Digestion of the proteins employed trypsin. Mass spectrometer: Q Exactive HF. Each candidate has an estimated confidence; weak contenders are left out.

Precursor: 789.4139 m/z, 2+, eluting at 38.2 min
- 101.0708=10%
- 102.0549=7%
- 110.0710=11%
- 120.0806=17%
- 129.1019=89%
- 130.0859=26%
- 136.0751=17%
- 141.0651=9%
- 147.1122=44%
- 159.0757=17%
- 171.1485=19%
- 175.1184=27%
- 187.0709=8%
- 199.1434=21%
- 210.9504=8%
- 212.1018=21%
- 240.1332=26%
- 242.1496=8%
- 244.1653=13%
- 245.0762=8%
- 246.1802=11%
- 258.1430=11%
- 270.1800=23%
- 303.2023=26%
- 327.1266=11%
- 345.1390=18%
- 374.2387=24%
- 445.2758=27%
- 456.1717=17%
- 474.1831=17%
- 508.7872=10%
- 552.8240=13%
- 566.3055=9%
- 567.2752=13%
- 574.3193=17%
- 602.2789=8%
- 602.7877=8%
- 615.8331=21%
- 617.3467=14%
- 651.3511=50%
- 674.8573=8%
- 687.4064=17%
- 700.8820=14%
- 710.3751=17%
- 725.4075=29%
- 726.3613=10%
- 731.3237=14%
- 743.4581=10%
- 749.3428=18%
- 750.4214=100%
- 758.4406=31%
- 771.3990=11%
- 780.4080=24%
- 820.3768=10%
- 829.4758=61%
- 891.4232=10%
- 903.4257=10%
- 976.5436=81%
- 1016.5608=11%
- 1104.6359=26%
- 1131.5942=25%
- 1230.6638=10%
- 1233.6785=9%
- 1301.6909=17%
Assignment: GTADEKFAALEAAGVK
How sure: 99%
PTMs: none | Chemical formula: C69H112N18O24 | Calculated monoisotopic mass: 1576.8097 Da | Precursor error: +2.3 ppm | Intensity explained: 62% | Bonds covered: 14 of 15 | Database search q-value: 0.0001 | Residues whose order the peaks leave open: G1-T2
Annotated peaks:
mz,ion
102.05,Imm-E
120.08,Imm-F
129.10,y1-H2O
130.09,y1-NH3
141.07,b2-H2O
147.11,y1
159.08,b2
187.07,internal AD
212.10,b3-H2O
240.13,internal EK-H2O
245.08,internal DE
246.18,y2
258.14,internal EK
303.20,y3
327.13,b4-H2O
345.14,b4
374.24,y4
445.28,y5
456.17,b5-H2O
474.18,b5
552.82,y11++
567.28,b11++
574.32,y6
602.28,b6
602.79,b12++
617.35,y12++
674.86,y13++
687.41,y7
710.38,y14++
749.34,b7
758.44,y8
780.41,prec-H2O++
820.38,b8
829.48,y9
891.42,b9
976.54,y10
1104.64,y11
1233.68,y12